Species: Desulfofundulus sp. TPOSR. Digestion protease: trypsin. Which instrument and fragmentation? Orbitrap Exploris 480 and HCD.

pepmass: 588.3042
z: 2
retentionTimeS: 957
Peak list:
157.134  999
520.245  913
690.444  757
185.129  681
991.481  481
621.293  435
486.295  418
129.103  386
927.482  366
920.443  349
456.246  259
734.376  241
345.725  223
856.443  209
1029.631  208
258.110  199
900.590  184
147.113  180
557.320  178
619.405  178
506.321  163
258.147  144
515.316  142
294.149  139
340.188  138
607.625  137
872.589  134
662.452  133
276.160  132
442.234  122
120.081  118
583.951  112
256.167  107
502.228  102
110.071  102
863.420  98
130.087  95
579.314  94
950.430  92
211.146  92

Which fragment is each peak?
129.103: y1-H2O; 130.087: y1-NH3; 147.113: y1; 157.134: a2; 185.129: b2; 256.167: b3; 258.110: int. AGE; 294.149: y2; 442.234: b5; 456.246: y4-CH4SO; 520.245: y4; 621.293: y5; 734.376: y6; 856.443: y8-CH4SO; 863.420: y7; 920.443: y8; 927.482: y9-CH4SO; 991.481: y9

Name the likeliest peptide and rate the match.
ALAGEITPEM(ox)K
Probability correct: 0.99
Likely also present: RLVHIAPLEK (2+), giving 486.295: y4; 506.321: b4; 619.405: b5; 690.444: b6; 1029.631: b9